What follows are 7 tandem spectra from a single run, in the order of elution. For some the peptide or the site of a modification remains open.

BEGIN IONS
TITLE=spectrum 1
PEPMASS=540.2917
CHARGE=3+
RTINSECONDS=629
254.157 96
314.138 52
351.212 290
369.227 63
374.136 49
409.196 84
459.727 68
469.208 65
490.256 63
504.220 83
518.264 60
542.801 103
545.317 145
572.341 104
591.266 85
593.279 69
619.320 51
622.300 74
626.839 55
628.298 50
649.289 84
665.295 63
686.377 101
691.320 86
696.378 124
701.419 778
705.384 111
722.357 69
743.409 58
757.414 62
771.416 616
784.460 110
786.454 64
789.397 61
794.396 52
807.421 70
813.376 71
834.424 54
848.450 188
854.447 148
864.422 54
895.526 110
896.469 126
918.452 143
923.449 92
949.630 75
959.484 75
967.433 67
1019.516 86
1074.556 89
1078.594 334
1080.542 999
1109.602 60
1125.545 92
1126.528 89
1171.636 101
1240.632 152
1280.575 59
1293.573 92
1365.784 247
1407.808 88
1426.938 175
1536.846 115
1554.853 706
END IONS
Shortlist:
1. PRPPPPEM(+15.99)PESLKK, moderate, 75%
2. none of these, very weak, 25%
Interpreted peaks:
* 254.157 = b2+
* 351.212 = b3+
* 374.136 = int. PEM(+15.99)
* 459.727 = b8++
* 545.317 = b5+
* 665.295 = int. PPPPEM(+15.99)
* 701.419 = y6+
* 771.416 = b7+
* 848.450 = y7+
* 854.447 = b8-CH4SO+
* 918.452 = b8+
* 959.484 = y8-H2O+
* 1074.556 = y9+
* 1080.542 = b10-CH4SO+
* 1126.528 = b10-H2O+

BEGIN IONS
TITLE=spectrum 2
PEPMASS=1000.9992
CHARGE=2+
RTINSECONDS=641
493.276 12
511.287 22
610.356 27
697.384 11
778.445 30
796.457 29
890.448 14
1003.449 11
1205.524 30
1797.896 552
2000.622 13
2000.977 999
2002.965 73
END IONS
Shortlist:
1. APVGSVVSVPSHS(+203.08)SASSDK, very weak, 10%
2. APVGSVVSVPSHSS(+203.08)ASSDK, very weak, 10%
3. APVGSVVSVPSHSSAS(+203.08)SDK, very weak, 10%
4. APVGSVVSVPSHSSASS(+203.08)DK, very weak, 5%
5. none of these, moderate, 65%
The peaks do not settle the modification site.
Interpreted peaks, taking the likeliest candidate:
* 493.276 = b6-H2O+
* 511.287 = b6+
* 610.356 = b7+
* 697.384 = b8+
* 778.445 = b9-H2O+
* 796.457 = b9+
* 1205.524 = y10+
* 2000.977 = precursor+

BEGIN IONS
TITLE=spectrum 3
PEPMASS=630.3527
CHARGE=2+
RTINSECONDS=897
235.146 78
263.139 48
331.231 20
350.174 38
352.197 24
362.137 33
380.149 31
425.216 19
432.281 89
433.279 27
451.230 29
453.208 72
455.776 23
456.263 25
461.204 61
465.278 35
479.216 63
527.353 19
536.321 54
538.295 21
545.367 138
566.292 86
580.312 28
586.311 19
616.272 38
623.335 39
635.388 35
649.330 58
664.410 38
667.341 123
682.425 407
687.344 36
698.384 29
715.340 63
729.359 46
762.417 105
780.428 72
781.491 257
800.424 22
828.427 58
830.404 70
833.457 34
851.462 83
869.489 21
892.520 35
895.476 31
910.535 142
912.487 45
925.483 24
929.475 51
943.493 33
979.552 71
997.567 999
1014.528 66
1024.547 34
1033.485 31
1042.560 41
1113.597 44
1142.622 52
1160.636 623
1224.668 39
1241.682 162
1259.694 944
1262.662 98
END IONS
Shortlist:
1. VYSEVHLTLAK, very strong, 99%
Calculated mass: 1258.6921 Da
Mass error: -1.0 ppm
Interpreted peaks:
* 235.146 = a2+
* 263.139 = b2+
* 331.231 = y3+
* 350.174 = b3+
* 352.197 = int. HLT
* 362.137 = int. YSE-H2O
* 380.149 = int. YSE
* 432.281 = y4+
* 453.208 = int. SEVH
* 455.776 = y8++
* 461.204 = b4-H2O+
* 479.216 = b4+
* 527.353 = y5-H2O+
* 545.367 = y5+
* 664.410 = y6-H2O+
* 682.425 = y6+
* 687.344 = a6+
* 715.340 = b6+
* 781.491 = y7+
* 828.427 = b7+
* 892.520 = y8-H2O+
* 910.535 = y8+
* 929.475 = b8+
* 979.552 = y9-H2O+
* 997.567 = y9+
* 1024.547 = b9-H2O+
* 1042.560 = b9+
* 1113.597 = b10+
* 1142.622 = y10-H2O+
* 1160.636 = y10+
* 1259.694 = precursor+

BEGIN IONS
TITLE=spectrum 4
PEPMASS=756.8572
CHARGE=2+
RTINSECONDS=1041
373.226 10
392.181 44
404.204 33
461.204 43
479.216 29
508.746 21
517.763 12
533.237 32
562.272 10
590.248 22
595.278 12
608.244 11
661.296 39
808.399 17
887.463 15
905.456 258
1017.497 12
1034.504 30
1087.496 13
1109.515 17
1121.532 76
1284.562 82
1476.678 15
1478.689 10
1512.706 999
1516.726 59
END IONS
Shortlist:
1. (+27.99)-SLYSEPFKEC(+57.02)PK, moderate, 80%
2. none of these, very weak, 20%
Interpreted peaks:
* 373.226 = int. PFK
* 392.181 = b3+
* 404.204 = y3+
* 461.204 = b4-H2O+
* 479.216 = b4+
* 508.746 = y8-H2O++
* 533.237 = y4+
* 590.248 = b5-H2O+
* 808.399 = y6+
* 905.456 = y7+
* 1034.504 = y8+
* 1109.515 = b9+
* 1121.532 = y9+
* 1512.706 = precursor+

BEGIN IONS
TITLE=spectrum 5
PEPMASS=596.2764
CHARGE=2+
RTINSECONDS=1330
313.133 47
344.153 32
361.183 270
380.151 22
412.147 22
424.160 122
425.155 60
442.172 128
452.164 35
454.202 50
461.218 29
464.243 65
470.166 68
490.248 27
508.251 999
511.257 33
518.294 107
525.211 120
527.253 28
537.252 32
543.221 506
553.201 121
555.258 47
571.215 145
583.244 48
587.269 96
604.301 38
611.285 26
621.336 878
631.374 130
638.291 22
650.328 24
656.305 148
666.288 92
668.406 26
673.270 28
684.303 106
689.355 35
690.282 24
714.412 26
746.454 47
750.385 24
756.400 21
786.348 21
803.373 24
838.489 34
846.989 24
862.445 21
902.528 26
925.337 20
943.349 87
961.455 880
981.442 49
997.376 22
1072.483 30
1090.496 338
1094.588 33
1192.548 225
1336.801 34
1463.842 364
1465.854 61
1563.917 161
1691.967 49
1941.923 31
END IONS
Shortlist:
1. TED(-18.01)GWIFGER, strong, 85%
2. none of these, very weak, 15%
Calculated mass: 1190.5356 Da
Mass error: +2.2 ppm
Interpreted peaks:
* 344.153 = y3-NH3+
* 361.183 = y3+
* 470.166 = int. ED(-18.01)GW
* 508.251 = y4+
* 543.221 = a5+
* 553.201 = b5-H2O+
* 571.215 = b5+
* 587.269 = precursor-H2O++
* 621.336 = y5+
* 656.305 = a6+
* 666.288 = b6-H2O+
* 684.303 = b6+
* 961.455 = y8+
* 1072.483 = y9-H2O+
* 1090.496 = y9+

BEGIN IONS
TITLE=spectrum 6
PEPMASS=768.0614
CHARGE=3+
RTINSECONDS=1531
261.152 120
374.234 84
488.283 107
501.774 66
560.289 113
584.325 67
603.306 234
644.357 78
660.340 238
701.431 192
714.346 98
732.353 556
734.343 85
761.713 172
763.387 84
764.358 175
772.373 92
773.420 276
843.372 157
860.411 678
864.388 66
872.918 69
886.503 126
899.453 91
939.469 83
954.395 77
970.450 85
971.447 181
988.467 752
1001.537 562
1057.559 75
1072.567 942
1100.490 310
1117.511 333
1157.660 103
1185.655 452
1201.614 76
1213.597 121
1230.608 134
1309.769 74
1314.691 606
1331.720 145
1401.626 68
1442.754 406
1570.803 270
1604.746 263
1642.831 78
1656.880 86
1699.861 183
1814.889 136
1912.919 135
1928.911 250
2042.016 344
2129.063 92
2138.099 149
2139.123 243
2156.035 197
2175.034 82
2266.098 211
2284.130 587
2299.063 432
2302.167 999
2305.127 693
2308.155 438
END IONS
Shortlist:
1. KTPM(+31.99)GIILDALEQQEDNINK, strong, 85%
2. none of these, very weak, 15%
Calculated mass: 2301.1522 Da
Mass error: +4.4 ppm
Interpreted peaks:
* 261.152 = y2+
* 374.234 = y3+
* 488.283 = y4+
* 584.325 = b11-H2O++
* 603.306 = y5+
* 660.340 = b6+
* 714.346 = y6-H2O+
* 732.353 = y6+
* 773.420 = b7+
* 843.372 = y7-NH3+
* 860.411 = y7+
* 886.503 = b8+
* 970.450 = y8-H2O+
* 971.447 = y8-NH3+
* 988.467 = y8+
* 1001.537 = b9+
* 1072.567 = b10+
* 1100.490 = y9-NH3+
* 1117.511 = y9+
* 1157.660 = a11+
* 1185.655 = b11+
* 1230.608 = y10+
* 1314.691 = b12+
* 1442.754 = b13+
* 1570.803 = b14+
* 1642.831 = y14+
* 1699.861 = b15+
* 1814.889 = b16+
* 1928.911 = b17+
* 2042.016 = b18+
* 2156.035 = b19+
* 2302.167 = precursor+

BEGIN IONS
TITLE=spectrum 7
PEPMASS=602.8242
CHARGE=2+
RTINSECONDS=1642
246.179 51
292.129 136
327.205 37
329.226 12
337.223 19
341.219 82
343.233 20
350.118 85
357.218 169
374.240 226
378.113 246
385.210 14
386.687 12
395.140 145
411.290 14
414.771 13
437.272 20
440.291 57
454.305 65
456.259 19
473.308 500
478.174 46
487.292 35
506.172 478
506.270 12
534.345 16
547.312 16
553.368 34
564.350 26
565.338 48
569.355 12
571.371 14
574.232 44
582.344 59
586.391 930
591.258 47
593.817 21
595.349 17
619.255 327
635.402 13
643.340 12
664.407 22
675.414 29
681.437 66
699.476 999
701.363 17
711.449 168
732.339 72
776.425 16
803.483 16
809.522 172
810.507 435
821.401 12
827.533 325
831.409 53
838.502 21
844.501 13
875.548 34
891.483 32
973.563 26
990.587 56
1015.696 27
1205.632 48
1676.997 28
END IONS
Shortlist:
1. C(+39.99)AYQILVQVK, moderate, 75%
2. none of these, very weak, 25%
Interpreted peaks:
* 246.179 = y2+
* 292.129 = int. YQ
* 327.205 = int. VQV
* 341.219 = int. LVQ
* 350.118 = a3+
* 357.218 = y3-NH3+
* 374.240 = y3+
* 378.113 = b3+
* 454.305 = int. QILV
* 473.308 = y4+
* 478.174 = a4+
* 487.292 = y8-NH3++
* 506.172 = b4+
* 586.391 = y5+
* 591.258 = a5+
* 593.817 = precursor-H2O++
* 619.255 = b5+
* 699.476 = y6+
* 732.339 = b6+
* 810.507 = y7-NH3+
* 827.533 = y7+
* 831.409 = b7+
* 973.563 = y8-NH3+
* 990.587 = y8+

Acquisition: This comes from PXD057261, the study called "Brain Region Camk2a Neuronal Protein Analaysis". The specimen is from Mus musculus. Camk2a+ excitatory neurons in mice were labelled in vivo with a cell-type-specific BONCAT tool (mutant PheRS expressed under Camk2a-Cre), brain regions were dissected, and labelled nascent proteins were enriched and analysed by LC-MS. These runs compare cortex from a BONCAT transgenic mouse with a wild-type background control to identify labelled neuronal proteins. Recorded for this sample: extract: BONCAT-labelled protein enrichment (DBCO beads). Protein cleavage by trypsin. Spectra were acquired on timsTOF Pro.